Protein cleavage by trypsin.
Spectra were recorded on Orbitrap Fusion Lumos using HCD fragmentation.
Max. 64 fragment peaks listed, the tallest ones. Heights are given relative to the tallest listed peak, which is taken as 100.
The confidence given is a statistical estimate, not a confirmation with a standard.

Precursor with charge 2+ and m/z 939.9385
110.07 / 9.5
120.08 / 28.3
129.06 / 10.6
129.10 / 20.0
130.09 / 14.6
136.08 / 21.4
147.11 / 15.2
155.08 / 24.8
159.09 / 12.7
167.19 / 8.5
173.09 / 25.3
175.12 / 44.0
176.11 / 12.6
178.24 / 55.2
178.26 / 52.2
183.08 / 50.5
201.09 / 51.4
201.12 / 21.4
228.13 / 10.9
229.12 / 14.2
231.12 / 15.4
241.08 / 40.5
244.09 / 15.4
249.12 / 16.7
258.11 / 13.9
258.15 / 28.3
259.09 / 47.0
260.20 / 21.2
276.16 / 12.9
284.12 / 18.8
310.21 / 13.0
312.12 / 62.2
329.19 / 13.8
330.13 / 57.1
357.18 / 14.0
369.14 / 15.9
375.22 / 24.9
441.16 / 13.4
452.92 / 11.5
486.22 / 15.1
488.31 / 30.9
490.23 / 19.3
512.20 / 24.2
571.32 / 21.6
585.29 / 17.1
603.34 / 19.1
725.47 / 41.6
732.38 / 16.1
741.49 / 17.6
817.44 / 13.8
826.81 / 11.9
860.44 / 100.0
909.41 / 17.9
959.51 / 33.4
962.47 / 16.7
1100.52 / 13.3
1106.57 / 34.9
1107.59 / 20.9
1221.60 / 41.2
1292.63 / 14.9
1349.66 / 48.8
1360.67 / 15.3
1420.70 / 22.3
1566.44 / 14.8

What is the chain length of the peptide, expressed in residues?
Number of residues: 18.

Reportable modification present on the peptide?
None to report.

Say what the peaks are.
147.11 -> y1 | 276.16 -> y2 | 375.22 -> y3 | 488.31 -> y4 | 603.34 -> y5 | 732.38 -> y6 | 860.44 -> y8 | 959.51 -> y9 | 1106.57 -> y10 | 1221.60 -> y11 | 1292.63 -> y12 | 1349.66 -> y13 | 1420.70 -> y14 | 201.09 -> b2 | 330.13 -> b3 | 129.10 -> y1-H2O | 130.09 -> y1-NH3 | 258.15 -> y2-H2O | 183.08 -> b2-H2O | 312.12 -> b3-H2O | 441.16 -> b4-H2O | 512.20 -> b5-H2O | 173.09 -> a2 | 129.06 -> internal AG | 201.12 -> internal DL-CO | 228.13 -> internal VGA | 229.12 -> internal DL | 241.08 -> internal EE-H2O | 244.09 -> internal GAD | 259.09 -> internal EE | 120.08 -> F immonium

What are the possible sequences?
EAEEAGADFVGAEDLVEK, probability 99%